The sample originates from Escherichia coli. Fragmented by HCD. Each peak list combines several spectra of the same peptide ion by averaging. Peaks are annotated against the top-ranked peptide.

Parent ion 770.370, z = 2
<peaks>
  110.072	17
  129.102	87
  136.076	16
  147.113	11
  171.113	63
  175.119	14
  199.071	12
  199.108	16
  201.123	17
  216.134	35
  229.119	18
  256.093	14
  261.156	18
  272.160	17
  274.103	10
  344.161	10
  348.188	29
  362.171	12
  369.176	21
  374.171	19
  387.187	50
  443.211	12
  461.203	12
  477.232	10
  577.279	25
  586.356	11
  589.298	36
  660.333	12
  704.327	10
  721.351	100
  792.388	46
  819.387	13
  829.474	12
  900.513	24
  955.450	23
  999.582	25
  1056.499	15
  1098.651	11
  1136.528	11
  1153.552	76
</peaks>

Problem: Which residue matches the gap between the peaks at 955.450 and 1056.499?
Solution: The observed gap, 101.049, agrees with the residue mass of threonine (T), 101.048.

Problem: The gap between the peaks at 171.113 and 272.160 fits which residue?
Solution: The gap comes to 101.047. The residue that fits is threonine (T), residue mass 101.048.

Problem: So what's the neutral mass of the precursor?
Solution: 1538.725 Da, obtained as 2 × (m/z − 1.00728).

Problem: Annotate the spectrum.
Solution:
m/z 136.076: immonium Y
m/z 171.113: b2
m/z 199.108: int PT
m/z 216.134: int SK
m/z 256.093: int GTD-H2O
m/z 261.156: y2
m/z 272.160: b3
m/z 274.103: int GTD
m/z 344.161: int PTY-H2O
m/z 348.188: y3
m/z 362.171: int PTY
m/z 369.176: b4-H2O
m/z 374.171: int PFE
m/z 387.187: b4
m/z 461.203: int PFES
m/z 477.232: y4
m/z 577.279: y10^2
m/z 589.298: int PFESK
m/z 721.351: y6
m/z 792.388: y7
m/z 819.387: b8
m/z 955.450: y8
m/z 1056.499: y9
m/z 1136.528: y10-NH3
m/z 1153.552: y10

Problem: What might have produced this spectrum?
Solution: IGTDPTYAPFESKN
Estimated confidence: near certain